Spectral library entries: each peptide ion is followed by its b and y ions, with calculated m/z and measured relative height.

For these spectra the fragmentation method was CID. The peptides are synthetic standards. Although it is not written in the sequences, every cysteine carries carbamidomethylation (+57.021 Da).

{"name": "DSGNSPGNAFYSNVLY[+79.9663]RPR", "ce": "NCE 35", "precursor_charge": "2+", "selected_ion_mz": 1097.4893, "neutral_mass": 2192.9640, "mz": [428.2728, 671.3025, 733.3530, 784.3865, 790.3745, 800.3170, 818.8852, 867.4116, 883.4550, 910.9276, 947.3854, 961.9071, 967.9491, 996.4598, 997.4979, 1039.9758, 1084.5299, 1247.5933, 1394.6616, 1410.5920, 1465.6987, 1636.7632], "rel_int": [1, 7, 2, 11, 3, 1, 13, 39, 3, 7, 2, 1, 8, 26, 7, 100, 8, 8, 7, 1, 4, 2], "ion": ["y3", "y4", "y11++", "y5", "y12++", "b9", "y13++", "y14++", "y6", "y15++", "b10", "b17++", "y16++", "y17++", "y7", "y18++", "y8", "y9", "y10", "b14", "y11", "y13"]}

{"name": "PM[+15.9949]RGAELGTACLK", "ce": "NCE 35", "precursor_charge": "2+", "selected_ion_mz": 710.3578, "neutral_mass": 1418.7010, "mz": [491.2646, 580.7630, 588.3137, 649.3338, 658.2977, 762.4178, 1000.4880, 1019.5190], "rel_int": [50, 50, 50, 50, 100, 100, 50, 50], "ion": ["y4", "b11++", "y11++", "y6", "b6", "y7", "b10", "y10"]}

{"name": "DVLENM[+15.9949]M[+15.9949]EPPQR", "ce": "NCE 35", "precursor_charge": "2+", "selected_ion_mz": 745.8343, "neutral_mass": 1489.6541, "mz": [328.1867, 400.2303, 457.2293, 497.2831, 517.7233, 571.2722, 582.2446, 626.3256, 638.7867, 688.3209, 718.3076, 773.3610, 865.3430, 920.3964, 994.3856, 1034.4393, 1091.4384, 1163.4819, 1316.5497], "rel_int": [3, 5, 4, 100, 5, 1, 9, 7, 53, 2, 4, 7, 4, 6, 48, 20, 3, 8, 16], "ion": ["b3", "y3", "b4", "y4", "y8++", "b5", "y9++", "y5", "y10++", "y11++", "b6", "y6", "b7", "y7", "b8", "y8", "b9", "y9", "b11"]}

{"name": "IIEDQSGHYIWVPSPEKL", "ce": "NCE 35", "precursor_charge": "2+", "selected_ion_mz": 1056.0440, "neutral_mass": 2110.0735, "mz": [356.2180, 471.2449, 486.2922, 573.3243, 670.3770, 671.8250, 686.3356, 756.8959, 769.4454, 820.9252, 878.4387, 880.4159, 942.9600, 955.5247, 990.4967, 999.5020, 1043.4792, 1068.6088, 1156.5634, 1231.6721, 1342.6426, 1368.7311, 1425.7526, 1441.7111, 1512.7845, 1538.7638, 1625.7958, 1640.8431, 1755.8701, 1851.8912, 1884.9126], "rel_int": [1, 1, 20, 4, 69, 17, 1, 2, 29, 2, 12, 11, 14, 26, 2, 6, 11, 8, 34, 14, 36, 6, 11, 100, 9, 2, 7, 1, 1, 3, 1], "ion": ["b3", "b4", "y4", "y5", "y6", "b11++", "b6", "y13++", "y7", "y14++", "y15++", "b8", "y16++", "y8", "b17++", "y17++", "b9", "y9", "b10", "y10", "b11", "y11", "y12", "b12", "y13", "b13", "b14", "y14", "y15", "b16", "y16"]}

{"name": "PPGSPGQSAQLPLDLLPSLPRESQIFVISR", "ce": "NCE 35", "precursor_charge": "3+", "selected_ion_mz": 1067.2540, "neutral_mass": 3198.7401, "mz": [339.1663, 621.2991, 666.3751, 722.9172, 734.4559, 779.3682, 814.9596, 871.5016, 907.4268, 928.0436, 949.5466, 985.5571, 1020.5109, 1042.0991, 1078.5891, 1090.6255, 1147.1676, 1211.1969, 1230.6477, 1233.6530, 1234.6902, 1246.7155, 1290.2314, 1345.6747, 1354.2607, 1363.7292, 1382.7715, 1431.2979, 1458.7587, 1474.8138, 1503.3246, 1513.3215, 1551.8510, 1571.8428, 1855.0800], "rel_int": [3, 3, 6, 1, 2, 2, 27, 6, 4, 100, 6, 5, 9, 2, 1, 60, 22, 11, 2, 1, 1, 18, 26, 21, 2, 1, 7, 40, 2, 4, 9, 2, 3, 3, 2], "ion": ["b4", "b7", "y11++", "y12++", "y6", "b9", "y14++", "y15++", "b10", "y16++", "y8", "y17++", "b11", "y18++", "y9", "y19++", "y20++", "y21++", "b13", "b24++", "y10", "y22++", "y23++", "b14", "y24++", "b26++", "y25++", "y26++", "b15", "y27++", "y28++", "b29++", "y29++", "b16", "y16"]}

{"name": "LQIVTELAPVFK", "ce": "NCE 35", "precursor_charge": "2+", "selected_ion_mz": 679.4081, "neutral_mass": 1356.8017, "mz": [242.1499, 294.1812, 337.7154, 355.2340, 454.3024, 490.3024, 502.2948, 555.3501, 558.8368, 561.3395, 622.8661, 797.4767, 803.4662, 868.5139, 904.5139, 1003.5823, 1064.6350, 1116.6664, 1211.7035], "rel_int": [6, 5, 3, 17, 8, 100, 4, 4, 4, 44, 4, 13, 27, 36, 68, 44, 3, 24, 3], "ion": ["b2", "y2", "y6++", "b3", "b4", "y4", "y9++", "b5", "y10++", "y5", "y11++", "b7", "y7", "b8", "y8", "y9", "b10", "y10", "b11"]}

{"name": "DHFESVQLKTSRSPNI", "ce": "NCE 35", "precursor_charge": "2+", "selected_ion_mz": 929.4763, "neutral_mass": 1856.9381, "mz": [343.1976, 400.1616, 430.2296, 529.2042, 586.3307, 616.2361, 665.3779, 673.3628, 715.3046, 758.3812, 774.4105, 803.4334, 806.9075, 843.3632, 863.9290, 871.9628, 902.5054, 956.4472, 1015.5895, 1084.5422, 1143.6481, 1185.5898, 1242.7164, 1272.6219, 1329.7485, 1428.7230, 1458.7911, 1515.7550, 1605.8595], "rel_int": [3, 7, 3, 9, 5, 3, 2, 15, 11, 7, 35, 10, 5, 12, 24, 100, 23, 16, 13, 7, 18, 3, 6, 2, 13, 5, 7, 4, 3], "ion": ["y3", "b3", "y4", "b4", "y5", "b5", "y12++", "y6", "b6", "b13++", "y7", "y14++", "b14++", "b7", "b15++", "y15++", "y8", "b8", "y9", "b9", "y10", "b10", "y11", "b11", "y12", "b12", "y13", "b13", "y14"]}

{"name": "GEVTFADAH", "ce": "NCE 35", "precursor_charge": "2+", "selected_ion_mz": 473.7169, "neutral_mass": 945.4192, "mz": [156.0768, 187.0713, 227.1139, 286.1397, 331.1506, 342.1408, 380.6848, 387.1874, 413.1779, 445.2061, 534.2559, 560.2463, 605.2930, 661.2940, 720.3199, 760.3624], "rel_int": [5, 33, 7, 34, 2, 17, 40, 37, 54, 1, 25, 56, 13, 100, 4, 49], "ion": ["y1", "b2", "y2", "b3", "y6++", "y3", "y7++", "b4", "y4", "y8++", "b5", "y5", "b6", "y6", "b7", "y7"]}

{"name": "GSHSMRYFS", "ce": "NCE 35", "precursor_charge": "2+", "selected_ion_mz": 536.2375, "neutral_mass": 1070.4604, "mz": [253.1183, 282.1197, 328.6503, 369.1517, 410.1819, 416.1816, 464.2107, 483.7162, 500.1922, 507.7267, 572.2827, 656.2933, 703.3232, 790.3552, 819.3566, 927.4141, 966.4250], "rel_int": [3, 8, 3, 5, 12, 1, 99, 100, 6, 22, 6, 6, 16, 44, 7, 1, 3], "ion": ["y2", "b3", "b6++", "b4", "b7++", "y3", "y7++", "b8++", "b5", "y8++", "y4", "b6", "y5", "y6", "b7", "y7", "b8"]}

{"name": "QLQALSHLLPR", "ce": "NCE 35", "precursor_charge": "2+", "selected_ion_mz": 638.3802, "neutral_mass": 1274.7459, "mz": [242.1499, 272.1717, 318.2030, 361.7190, 370.2085, 385.2558, 441.2456, 446.2560, 453.7796, 498.3398, 502.7980, 517.8089, 551.3244, 554.3297, 574.3510, 635.3987, 722.4308, 778.4206, 835.5148, 891.5047, 906.5519, 1004.5887, 1034.6106, 1101.6415, 1147.6946], "rel_int": [11, 100, 2, 4, 13, 71, 22, 7, 13, 38, 7, 56, 16, 18, 20, 4, 93, 18, 44, 49, 53, 80, 60, 9, 2], "ion": ["b2", "y2", "y5++", "y6++", "b3", "y3", "b4", "b8++", "y8++", "y4", "b9++", "y9++", "b10++", "b5", "y10++", "y5", "y6", "b7", "y7", "b8", "y8", "b9", "y9", "b10", "y10"]}

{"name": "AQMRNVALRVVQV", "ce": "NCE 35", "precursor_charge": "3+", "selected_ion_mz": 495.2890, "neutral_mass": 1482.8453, "mz": [200.1030, 244.1259, 246.1448, 301.1474, 345.2133, 350.6816, 357.2371, 386.2001, 392.7556, 442.7422, 444.2816, 487.2446, 520.7927, 570.3270, 577.3618, 600.3828, 601.2875, 619.8611, 642.8821, 683.8904, 700.3559, 706.9114, 713.4669, 784.5040, 1238.7150], "rel_int": [3, 1, 12, 1, 13, 4, 5, 6, 4, 9, 9, 26, 4, 17, 2, 2, 6, 45, 18, 100, 2, 3, 3, 2, 1], "ion": ["b2", "b4++", "y2", "b5++", "y3", "b6++", "y6++", "b7++", "y7++", "b8++", "y4", "b4", "b9++", "b10++", "y10++", "y5", "b5", "b11++", "y11++", "b12++", "b6", "y12++", "y6", "y7", "b11"]}